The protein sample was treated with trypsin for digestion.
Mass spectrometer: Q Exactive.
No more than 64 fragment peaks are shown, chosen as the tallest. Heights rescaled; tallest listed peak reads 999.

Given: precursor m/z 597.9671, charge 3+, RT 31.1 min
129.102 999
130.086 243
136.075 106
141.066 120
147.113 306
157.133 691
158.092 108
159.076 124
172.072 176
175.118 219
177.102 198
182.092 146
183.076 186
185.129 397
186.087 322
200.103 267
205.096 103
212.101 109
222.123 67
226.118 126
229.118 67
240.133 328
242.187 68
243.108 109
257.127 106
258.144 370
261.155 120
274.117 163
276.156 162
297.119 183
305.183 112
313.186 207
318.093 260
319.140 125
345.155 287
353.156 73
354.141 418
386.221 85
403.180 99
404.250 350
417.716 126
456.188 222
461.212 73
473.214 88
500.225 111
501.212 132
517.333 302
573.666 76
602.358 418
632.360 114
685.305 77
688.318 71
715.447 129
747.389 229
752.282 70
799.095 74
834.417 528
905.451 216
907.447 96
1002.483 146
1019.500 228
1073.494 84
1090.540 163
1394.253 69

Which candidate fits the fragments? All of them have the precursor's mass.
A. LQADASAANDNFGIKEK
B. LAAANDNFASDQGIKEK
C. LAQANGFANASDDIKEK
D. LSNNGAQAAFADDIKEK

Option C, LAQANGFANASDDIKEK. Matched b and y ions stand at 5 for A, 5 for B, 13 for C and 6 for D.

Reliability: 99%
Fragment ions: 129.102 -> y1-H2O | 157.133 -> a2 | 834.417 -> y7 | 185.129 -> b2 | 258.144 -> y2-H2O | 404.250 -> y3 | 147.113 -> y1 | 517.333 -> y4 | 318.093 -> int(SDD) | 130.086 -> y1-NH3 | 747.389 -> y6 | 1019.500 -> y9 | 905.451 -> y8 | 313.186 -> b3 | 1090.540 -> y10 | 276.156 -> y2 | 1002.483 -> y9-NH3 | 417.716 -> y7++ | 319.140 -> int(NGF) | 632.360 -> y5 | 243.108 -> int(ANG) | 257.127 -> int(ANA) | 1073.494 -> y10-NH3